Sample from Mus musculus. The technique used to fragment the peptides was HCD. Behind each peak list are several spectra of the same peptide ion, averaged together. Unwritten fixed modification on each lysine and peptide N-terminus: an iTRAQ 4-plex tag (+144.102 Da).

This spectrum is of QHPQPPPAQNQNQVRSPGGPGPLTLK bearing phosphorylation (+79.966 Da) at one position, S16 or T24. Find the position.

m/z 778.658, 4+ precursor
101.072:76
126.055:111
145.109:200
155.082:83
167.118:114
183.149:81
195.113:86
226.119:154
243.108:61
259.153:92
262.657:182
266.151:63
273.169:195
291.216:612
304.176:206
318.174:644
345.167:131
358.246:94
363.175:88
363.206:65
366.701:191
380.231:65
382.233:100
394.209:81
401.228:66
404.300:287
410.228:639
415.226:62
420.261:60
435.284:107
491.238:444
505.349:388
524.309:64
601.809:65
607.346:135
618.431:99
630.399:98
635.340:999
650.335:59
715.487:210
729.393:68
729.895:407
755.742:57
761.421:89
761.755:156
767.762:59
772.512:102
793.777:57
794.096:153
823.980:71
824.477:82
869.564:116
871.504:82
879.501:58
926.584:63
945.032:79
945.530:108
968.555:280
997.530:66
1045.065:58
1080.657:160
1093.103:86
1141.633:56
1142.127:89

QHPQPPPAQNQNQVRS(+79.97)PGGPGPLTLK, modified at S16. Compatible with y3 at 505.349, y5 at 715.487 and y10 at 1080.657: S16. Not compatible: T24.

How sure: 0.99
Fragment assignments: 291.216 [y1], 404.300 [y2], 505.349 [y3], 618.431 [y4], 715.487 [y5], 358.246 [y5++], 772.512 [y6], 869.564 [y7], 435.284 [y7++], 926.584 [y8], 1080.657 [y10], 273.169 [b1], 410.228 [b2], 635.340 [b4], 318.174 [b4++], 366.701 [b5++], 415.226 [b6++], 997.530 [b8], 823.980 [y15-H3PO4++], 945.032 [y17-H3PO4++], 1093.103 [y20-H3PO4++], 1141.633 [y21-H3PO4++], 382.233 [a2], 607.346 [a4], 155.082 [internal PG], 167.118 [internal PP-CO], 195.113 [internal PP], 226.119 [internal PQ], 243.108 [internal QN], 266.151 [internal PPA], 363.175 [internal HPQ], 363.206 [internal PPPA], 394.209 [internal PPAQ], 101.072 [imm Q], 145.109 [intact tag], 824.477 [y15-H3PO4++ isotope], 945.530 [y17-H3PO4++ isotope], 1142.127 [y21-H3PO4++ isotope]